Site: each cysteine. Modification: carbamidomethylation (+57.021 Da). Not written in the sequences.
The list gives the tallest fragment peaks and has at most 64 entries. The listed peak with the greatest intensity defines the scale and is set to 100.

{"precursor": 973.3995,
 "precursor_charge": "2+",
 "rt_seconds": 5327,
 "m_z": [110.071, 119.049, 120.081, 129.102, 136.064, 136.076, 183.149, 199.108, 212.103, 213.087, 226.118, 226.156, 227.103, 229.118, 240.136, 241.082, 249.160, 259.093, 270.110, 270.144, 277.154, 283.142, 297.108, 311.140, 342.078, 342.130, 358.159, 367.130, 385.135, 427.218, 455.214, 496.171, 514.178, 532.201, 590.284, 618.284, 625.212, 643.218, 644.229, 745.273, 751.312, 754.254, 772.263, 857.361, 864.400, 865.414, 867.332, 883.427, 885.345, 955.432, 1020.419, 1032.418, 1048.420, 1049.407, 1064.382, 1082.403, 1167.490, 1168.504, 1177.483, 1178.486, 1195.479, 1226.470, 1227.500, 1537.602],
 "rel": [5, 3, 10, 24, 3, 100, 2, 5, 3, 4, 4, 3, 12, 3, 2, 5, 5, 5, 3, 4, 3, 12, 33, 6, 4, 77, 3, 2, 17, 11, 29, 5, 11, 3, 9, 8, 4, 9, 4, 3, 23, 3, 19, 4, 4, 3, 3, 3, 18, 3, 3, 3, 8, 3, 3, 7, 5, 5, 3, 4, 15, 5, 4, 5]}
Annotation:
136.076,Y immonium
342.130,internal PED
297.108,y2
455.214,internal LPED
751.312,y6
385.135,internal PDGD
1195.479,b10
283.142,a2
514.178,internal PDGDE
120.081,F immonium
643.218,internal PDGDEE
1082.403,b9
311.140,b2
1167.490,a10
864.400,y7
358.159,internal EDL
270.110,internal PDG
1064.382,b9-H2O
Call: YFPDGDEEELPEDLYD 90%
Chemical formula: C87H116N16O35
Monoisotopic mass: 1944.7789 Da
Matched intensity: 59%
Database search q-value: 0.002
Protein's organism: Homo sapiens
Measured neutral mass: 1944.784 Da
Residues whose order the peaks leave open: Y1-F2, P3-E9, P11-L14, Y15-D16

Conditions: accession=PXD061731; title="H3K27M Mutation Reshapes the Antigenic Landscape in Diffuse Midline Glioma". The origin of the sample is Homo sapiens. The study asks how the H3K27M histone mutation shapes HLA class I peptide presentation in paediatric diffuse midline glioma. Patient-derived H3K27M-mutant cell lines and isogenic lines with the mutant allele knocked out were profiled by immunopeptidomics, basal and after IFN-gamma stimulation. This subset holds the untreated BT245 parental and knockout samples, each as two acetonitrile fraction pools. The samples were not digested with a protease. For these measurements the instrument was Orbitrap Exploris 480 and fragmentation was done by HCD.